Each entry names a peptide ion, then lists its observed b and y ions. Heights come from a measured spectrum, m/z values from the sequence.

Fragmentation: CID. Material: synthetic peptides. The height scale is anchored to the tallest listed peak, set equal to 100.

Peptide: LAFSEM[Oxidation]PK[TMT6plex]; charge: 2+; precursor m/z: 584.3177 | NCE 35
983.507=2 y6
836.439=15 y5
792.360=2 b7
749.406=11 y4
695.307=30 b6
620.364=30 y3
548.271=12 b5
527.776=4 y7++
492.257=37 y6++
473.328=100 y2
419.229=9 b4
376.276=8 y1
375.207=3 y4++
332.197=3 b3

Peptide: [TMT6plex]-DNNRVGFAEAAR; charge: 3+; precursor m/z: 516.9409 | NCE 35
820.431=29 y8
721.363=45 y7
687.852=100 b11++
664.341=10 y6
652.333=61 b10++
616.815=85 b9++
602.813=89 y11++
573.283=8 b3
552.293=14 b8++
545.791=5 y10++
488.770=5 y9++
459.240=9 b2
446.236=12 y4
443.241=5 b6++
414.730=4 b5++
410.719=1 y8++
365.196=37 b4++
345.197=48 b1
332.674=1 y6++
317.193=41 y3
246.156=2 y2
175.119=18 y1

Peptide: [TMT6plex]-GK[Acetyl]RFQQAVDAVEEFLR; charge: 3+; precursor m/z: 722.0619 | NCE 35
1301.716=1 b9
1276.653=1 y11
1148.595=6 y10
1087.621=2 b7
1077.557=6 y9
995.533=8 b15++
978.489=16 y8
938.991=21 b14++
888.525=1 b5
865.457=48 b13++
863.462=43 y7
854.444=2 y14++
800.936=31 b12++
792.425=7 y6
736.415=17 b11++
702.859=1 y12++
693.357=7 y5
686.880=20 b10++
651.362=100 b9++
613.398=1 b3
593.848=14 b8++
564.314=15 y4
544.314=16 b7++
508.796=10 b6++
457.297=2 b2
444.766=4 b5++
435.271=11 y3
380.737=2 b4++
307.203=2 b3++

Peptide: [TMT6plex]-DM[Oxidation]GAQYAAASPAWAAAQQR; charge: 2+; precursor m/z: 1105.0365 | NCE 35
1864.876=16 y18
1778.837=6 b16
1717.840=12 y17
1707.800=9 b15
1660.819=9 y16
1636.763=12 b14
1589.782=25 y15
1565.726=9 b13
1461.723=28 y14
1379.646=12 b12
1298.660=56 y13
1227.623=47 y12
1211.556=41 b10
1156.586=50 y11
1124.524=28 b9
1085.549=59 y10
1053.487=34 b8
998.517=100 y9
982.450=34 b7
911.413=22 b6
901.464=69 y8
859.424=9 y17++
830.913=9 y16++
830.427=25 y7
748.350=19 b5
731.365=3 y14++
644.347=31 y6
620.291=9 b4
614.315=9 y12++
578.797=3 y11++
573.310=22 y5
549.254=3 b3
543.278=3 y10++
502.273=19 y4
492.233=6 b2
431.236=12 y3
345.197=19 b1

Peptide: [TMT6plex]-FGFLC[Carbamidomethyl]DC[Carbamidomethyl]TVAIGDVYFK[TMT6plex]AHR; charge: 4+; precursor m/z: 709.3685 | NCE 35
1400.654=2 b10
1329.617=1 b9
1262.144=2 b18++
1230.548=4 b8
1129.501=3 b7
1071.027=2 y16++
991.012=6 y15++
969.470=8 b6
933.498=11 y14++
887.541=17 y5
854.443=21 b5
853.483=19 y13++
820.078=37 y19+++
802.959=29 y12++
801.071=2 y18+++
753.425=100 y11++
752.049=2 y17+++
740.473=5 y4
717.906=18 y10++
694.413=40 b4
661.364=45 y9++
632.854=11 y8++
622.668=12 y14+++
581.328=13 b3
575.340=13 y7++
569.324=9 y13+++
535.642=4 y12+++
525.806=7 y6++
502.619=4 y11+++
478.940=5 y10+++
444.274=4 y5++
441.245=1 y9+++
434.260=2 b2
383.896=1 y7+++
377.239=7 b1
370.740=2 y4++
312.178=1 y2

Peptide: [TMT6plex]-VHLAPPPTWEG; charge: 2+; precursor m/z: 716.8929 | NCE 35
1042.625=4 b8
854.404=3 y8
844.524=2 b6
783.367=72 y7
747.471=5 b5
686.314=17 y6
679.377=34 b10++
650.419=100 b4
614.856=6 b9++
589.262=3 y5
579.382=8 b3
521.816=2 b8++
471.292=2 b7++
466.298=2 b2
391.161=1 y3
374.239=2 b5++
329.239=1 b1

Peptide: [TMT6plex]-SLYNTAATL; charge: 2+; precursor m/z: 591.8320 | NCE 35
950.514=100 b7
879.477=33 b6
808.440=13 b5
707.393=7 b4
476.271=100 y5
430.286=3 b2
304.187=10 y3
233.150=37 y2

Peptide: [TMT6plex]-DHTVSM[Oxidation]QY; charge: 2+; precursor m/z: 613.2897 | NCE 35
916.440=20 b6
881.382=2 y7
769.404=13 b5
744.323=3 y6
682.372=56 b4
643.276=2 y5
583.304=8 b3
544.207=16 y4
522.753=100 b7++
482.256=12 b2
458.723=17 b6++
457.175=6 y3
441.195=2 y7++
385.206=4 b5++
345.197=4 b1
341.690=2 b4++
310.140=11 y2

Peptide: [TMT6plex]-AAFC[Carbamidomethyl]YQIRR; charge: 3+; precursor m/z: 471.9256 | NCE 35
1083.549=2 b7
970.465=4 b6
842.407=7 b5
735.426=2 y5
679.344=34 b4
620.329=100 b8++
572.363=8 y4
557.285=14 y8++
521.766=5 y7++
519.313=34 b3
448.232=5 y6++
444.304=15 y3
372.244=31 b2
368.217=9 y5++
331.220=6 y2
301.207=5 b1
286.685=3 y4++
222.656=2 y3++
175.119=20 y1

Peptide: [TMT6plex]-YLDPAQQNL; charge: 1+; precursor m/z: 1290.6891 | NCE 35
1159.594=23 b8
1045.552=21 b7
917.493=19 b6
898.463=2 y8
789.434=11 b5
785.379=3 y7
718.397=2 b4
670.352=16 y6
621.345=100 b3
506.318=7 b2
393.234=4 b1

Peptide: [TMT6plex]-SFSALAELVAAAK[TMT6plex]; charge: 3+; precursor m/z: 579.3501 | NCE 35
1048.588=4 b8
935.504=9 b7
688.456=4 y5
589.387=28 y4
557.855=4 y9++
551.303=2 b3
518.350=45 y3
501.313=2 y8++
447.313=83 y2
376.276=100 y1

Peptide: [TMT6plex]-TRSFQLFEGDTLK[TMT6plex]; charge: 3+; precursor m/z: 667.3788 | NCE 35
1410.721=2 b10
1295.695=1 b9
1238.673=3 b8
1151.651=2 y8
1109.630=5 b7
1038.567=9 y7
962.562=8 b6
891.498=22 y6
849.478=6 b5
835.459=2 y12++
812.930=8 b12++
762.456=55 y5
757.409=14 y11++
756.388=16 b11++
721.419=2 b4
705.864=100 b10++
648.351=15 b9++
619.840=65 b8++
590.407=69 y3
574.351=1 b3
555.319=27 b7++
489.360=28 y2
487.319=1 b2
481.785=17 b6++
425.243=18 b5++
376.276=38 y1
361.213=2 b4++
331.218=1 b1
287.679=2 b3++
244.163=1 b2++

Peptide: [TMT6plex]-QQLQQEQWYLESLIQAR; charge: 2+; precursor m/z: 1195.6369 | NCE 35
1904.986=38 y15
1903.975=6 b13
1791.902=48 y14
1790.891=10 b12
1703.859=43 b11
1663.844=57 y13
1574.816=35 b10
1535.785=61 y12
1461.732=55 b9
1406.743=80 y11
1298.669=68 b8
1278.684=82 y10
1112.590=100 b7
1092.605=96 y9
984.531=90 b6
929.541=70 y8
896.455=2 y14++
855.489=65 b5
832.426=1 y13++
816.457=48 y7
768.396=1 y12++
727.430=72 b4
703.875=1 y11++
687.415=88 y6
600.383=27 y5
599.371=53 b3
487.299=22 y4
486.287=60 b2
374.215=6 y3
358.229=19 b1

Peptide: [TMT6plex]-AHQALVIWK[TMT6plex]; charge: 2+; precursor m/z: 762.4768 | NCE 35
1223.746=25 y8
1148.678=16 b8
1086.687=30 y7
962.598=60 b7
958.629=58 y6
887.592=44 y5
849.514=79 b6
774.508=43 y4
750.446=41 b5
675.439=89 y3
637.362=45 b4
612.377=14 y8++
574.843=1 b8++
566.325=45 b3
562.355=100 y2
543.847=1 y7++
438.266=27 b2
425.261=2 b6++
376.276=41 y1
375.727=4 b5++
319.185=6 b4++
301.207=21 b1